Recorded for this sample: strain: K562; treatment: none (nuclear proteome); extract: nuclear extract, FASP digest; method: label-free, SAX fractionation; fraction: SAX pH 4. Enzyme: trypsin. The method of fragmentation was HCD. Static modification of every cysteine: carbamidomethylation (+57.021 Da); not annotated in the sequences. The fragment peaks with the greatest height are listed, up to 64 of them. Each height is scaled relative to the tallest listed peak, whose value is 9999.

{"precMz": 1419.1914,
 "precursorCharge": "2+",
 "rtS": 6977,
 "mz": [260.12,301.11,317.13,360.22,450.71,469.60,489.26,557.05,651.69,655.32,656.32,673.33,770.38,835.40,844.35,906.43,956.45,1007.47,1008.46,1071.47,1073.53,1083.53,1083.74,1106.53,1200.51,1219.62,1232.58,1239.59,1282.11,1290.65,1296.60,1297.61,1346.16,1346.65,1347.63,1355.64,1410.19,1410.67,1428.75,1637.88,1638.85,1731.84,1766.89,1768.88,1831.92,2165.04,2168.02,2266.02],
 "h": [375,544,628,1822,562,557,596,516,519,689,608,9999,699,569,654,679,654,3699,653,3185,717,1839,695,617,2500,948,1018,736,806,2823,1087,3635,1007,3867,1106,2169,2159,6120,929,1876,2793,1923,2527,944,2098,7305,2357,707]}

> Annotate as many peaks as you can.
internal-DGQ at 301.11 | internal-GQM at 317.13 | y3 at 360.22 | y4 at 489.26 | b6-H2O at 655.32 | b6-NH3 at 656.32 | b6 at 673.33 | b7 at 770.38 | y7 at 835.40 | y8 at 906.43 | b9 at 956.45 | y9 at 1007.47 | b10 at 1071.47 | y10 at 1106.53 | b11 at 1200.51 | y11 at 1219.62 | b23 2+ at 1239.59 | y12 at 1290.65 | b24 2+ at 1296.60 | y24 2+ at 1297.61 | b25 2+ at 1346.16 | y25-NH3 2+ at 1346.65 | precursor-H2O 2+ at 1410.19 | b13 at 1410.67 | y15 at 1637.88 | b16 at 1731.84 | y16 at 1766.89 | y20 at 2165.04

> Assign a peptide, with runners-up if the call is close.
KDGQMLPGEDEPLHALVTANTMENVK
Assignment confidence: firm, 99%

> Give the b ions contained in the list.
b6, b7, b9, b10, b11, b13, b16, b23, b24 and b25.

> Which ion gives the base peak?
It is b6 at m/z 673.33: the first 6 residues (KDGQML), charge 1+.

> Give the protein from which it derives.
Splicing factor 1 (SF1, Q15637), residues 191 to 216.